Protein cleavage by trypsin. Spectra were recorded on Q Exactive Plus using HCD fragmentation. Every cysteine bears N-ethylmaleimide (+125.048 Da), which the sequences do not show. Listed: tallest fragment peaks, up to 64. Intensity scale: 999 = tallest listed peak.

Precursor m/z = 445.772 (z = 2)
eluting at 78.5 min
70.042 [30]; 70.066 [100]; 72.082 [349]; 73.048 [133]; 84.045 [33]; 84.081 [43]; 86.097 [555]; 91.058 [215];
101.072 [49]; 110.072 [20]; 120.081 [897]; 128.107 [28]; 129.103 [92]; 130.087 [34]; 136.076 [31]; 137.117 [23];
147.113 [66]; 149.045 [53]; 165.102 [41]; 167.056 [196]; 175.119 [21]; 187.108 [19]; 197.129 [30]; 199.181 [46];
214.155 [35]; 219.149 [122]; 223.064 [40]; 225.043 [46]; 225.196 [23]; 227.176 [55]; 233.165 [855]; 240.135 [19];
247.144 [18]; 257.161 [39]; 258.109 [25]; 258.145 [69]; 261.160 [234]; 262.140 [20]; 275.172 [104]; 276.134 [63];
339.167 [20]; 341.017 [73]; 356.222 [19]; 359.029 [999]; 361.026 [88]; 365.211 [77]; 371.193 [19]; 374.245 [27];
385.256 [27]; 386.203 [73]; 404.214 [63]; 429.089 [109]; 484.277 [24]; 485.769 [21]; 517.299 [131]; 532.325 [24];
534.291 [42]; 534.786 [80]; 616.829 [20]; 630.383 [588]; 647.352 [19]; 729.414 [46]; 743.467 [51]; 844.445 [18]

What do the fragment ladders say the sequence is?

For the precursor at m/z 445.772 in charge state 2+, the neutral mass is 889.529 Da.

The y-ion series, read from the C-terminus, with a start of 19.018 (water plus a proton):
y1 147.113: +128.095 = K
y2 275.172: +128.059 = Q
y3 404.214: +129.042 = E
y4 517.299: +113.085 = L/I
y5 630.383: +113.084 = L/I
y6 743.467: +113.084 = L/I
End of the y ladder to MH+: 147.07 = F

Start at 1.007 (a proton) and follow the b series from the N-terminus:
b2 261.160: +260.153 = possibly F + L/I
b3 374.245: +113.085 = L/I

The sequence assigned to this spectrum is FILLEQK, and its computed mass is 889.527 Da. Note that the steps do not separate L from I.

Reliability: secure
Peaks accounted for:
120.08: F immonium
233.17: a2
630.38: y5
86.10: L/I immonium
261.16: b2
517.30: y4
275.17: y2
129.10: y1-H2O
386.20: y3-H2O
258.15: y2-NH3
147.11: y1
404.21: y3
227.18: IL internal
743.47: y6
101.07: Q immonium
199.18: IL-CO internal
84.08: K-NH3 immonium
257.16: y2-H2O
130.09: y1-NH3
84.05: E-H2O immonium
374.25: b3
258.11: EQ internal
484.28: LLEQ internal
371.19: LEQ internal